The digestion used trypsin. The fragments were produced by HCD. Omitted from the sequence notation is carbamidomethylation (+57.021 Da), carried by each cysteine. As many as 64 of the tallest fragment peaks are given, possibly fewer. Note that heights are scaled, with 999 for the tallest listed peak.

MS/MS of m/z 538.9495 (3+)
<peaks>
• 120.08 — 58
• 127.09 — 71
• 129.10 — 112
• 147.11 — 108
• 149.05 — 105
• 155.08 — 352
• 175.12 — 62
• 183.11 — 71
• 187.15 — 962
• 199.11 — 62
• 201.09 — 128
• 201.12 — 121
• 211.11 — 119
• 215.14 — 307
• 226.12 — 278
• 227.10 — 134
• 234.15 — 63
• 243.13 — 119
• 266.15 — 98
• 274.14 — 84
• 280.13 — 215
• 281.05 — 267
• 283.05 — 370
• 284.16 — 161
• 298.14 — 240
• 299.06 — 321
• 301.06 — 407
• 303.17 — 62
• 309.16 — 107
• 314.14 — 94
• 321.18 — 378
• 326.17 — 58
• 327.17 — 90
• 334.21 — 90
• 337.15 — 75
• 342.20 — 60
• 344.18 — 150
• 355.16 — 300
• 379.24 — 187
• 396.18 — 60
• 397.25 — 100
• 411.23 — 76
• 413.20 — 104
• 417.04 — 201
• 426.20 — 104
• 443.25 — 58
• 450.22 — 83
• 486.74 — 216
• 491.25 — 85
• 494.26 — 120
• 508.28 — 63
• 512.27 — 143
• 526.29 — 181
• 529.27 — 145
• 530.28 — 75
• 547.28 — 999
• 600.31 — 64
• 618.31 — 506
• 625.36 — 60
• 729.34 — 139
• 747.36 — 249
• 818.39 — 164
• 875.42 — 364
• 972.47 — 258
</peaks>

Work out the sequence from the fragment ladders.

For the precursor at m/z 538.9495 in charge state 3+, the neutral mass is 1613.827 Da.

Beginning at water plus a proton (19.018), read the y ions from the C-terminus:
y1 147.11: +128.09 = K
y2 234.15: +87.04 = S
y3 321.18: +87.03 = S
y4 450.22: +129.04 = E
y5 547.28: +97.06 = P
y6 618.31: +71.03 = A
y7 747.36: +129.05 = E
y8 818.39: +71.03 = A
y9 875.42: +57.03 = G
y10 972.47: +97.05 = P
Delta (MH+ - last y): 642.36 = a gap, left open

b series (read from the N-terminus; start 1.007, a proton):
b2 215.14: +214.13 = a gap (could be L/I + T, in either order)
b3 344.18: +129.04 = E
b4 443.25: +99.07 = V

From b 443.25, y 972.47 and the neutral mass: 200.12 = a gap (could be L/I + S, or T + V, in either order)

Combined: [gap 214.13]EV[gap 200.12]PGAEAPESSK. These steps give only the mass of each gap.

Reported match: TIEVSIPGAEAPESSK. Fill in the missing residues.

TI accounts for the 214.13 gap (calc. 214.132).
SI accounts for the 200.12 gap (calc. 200.116).
Peptide mass: 1613.815 Da (calculated).

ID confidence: high
Peak annotations:
int(PG-CO) 127.09
y1-H2O 129.10
y1 147.11
int(PG) 155.08
int(SI-H2O) 183.11
a2 187.15
int(PE-CO) 199.11
int(AE) 201.09
int(SI) 201.12
b2 215.14
int(PGA) 226.12
int(PE) 227.10
y2 234.15
int(IE) 243.13
y5²⁺ 274.14
int(EAP-H2O) 280.13
int(EAP) 298.14
y3-H2O 303.17
int(PES) 314.14
y3 321.18
b3-H2O 326.17
int(IEV) 342.20
b3 344.18
int(PGAE) 355.16
int(VSIP) 397.25
int(PGAEA) 426.20
b4 443.25
y4 450.22
y10²⁺ 486.74
b5-H2O 512.27
y5-H2O 529.27
y5 547.28
y6-H2O 600.31
y6 618.31
b6-H2O 625.36
y7-H2O 729.34
y7 747.36
y8 818.39
y9 875.42
y10 972.47